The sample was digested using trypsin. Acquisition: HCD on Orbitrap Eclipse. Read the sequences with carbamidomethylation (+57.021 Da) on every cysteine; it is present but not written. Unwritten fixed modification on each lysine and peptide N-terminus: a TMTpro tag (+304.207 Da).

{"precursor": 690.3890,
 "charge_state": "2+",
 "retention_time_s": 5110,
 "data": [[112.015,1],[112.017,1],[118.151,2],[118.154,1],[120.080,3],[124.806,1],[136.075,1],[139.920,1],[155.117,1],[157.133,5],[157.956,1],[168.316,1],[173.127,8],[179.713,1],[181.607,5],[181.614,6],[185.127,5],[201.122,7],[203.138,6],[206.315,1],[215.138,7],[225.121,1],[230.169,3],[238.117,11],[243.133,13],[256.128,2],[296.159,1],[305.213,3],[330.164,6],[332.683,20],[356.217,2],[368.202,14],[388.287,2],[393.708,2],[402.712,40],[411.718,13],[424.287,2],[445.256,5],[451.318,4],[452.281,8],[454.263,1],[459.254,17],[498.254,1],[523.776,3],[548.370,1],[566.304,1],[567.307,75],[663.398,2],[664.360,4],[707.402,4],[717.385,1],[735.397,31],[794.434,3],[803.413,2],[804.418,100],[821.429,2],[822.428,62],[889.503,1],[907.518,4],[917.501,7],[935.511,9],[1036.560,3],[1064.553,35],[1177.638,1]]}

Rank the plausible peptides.
FDPASIELAL
Probability: 0.99
Other possibilities: nothing close

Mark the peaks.
120.080 immonium F, 173.127 internal-SI-CO, 185.127 y2-H2O, 201.122 internal-SI, 203.138 y2, 215.138 internal-IE-CO, 225.121 internal-IE-H2O, 238.117 internal-PAS-H2O, 243.133 internal-IE, 256.128 internal-PAS, 305.213 tag ion, 330.164 internal-SIE, 356.217 internal-IEL, 424.287 a1, 452.281 b1, 498.254 internal-PASIE, 567.307 b2, 664.360 b3, 707.402 a4, 717.385 b4-H2O, 735.397 b4, 794.434 a5, 804.418 b5-H2O, 822.428 b5, 907.518 a6, 917.501 b6-H2O, 935.511 b6, 1036.560 a7, 1064.553 b7, 1177.638 b8

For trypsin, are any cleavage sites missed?
None were missed.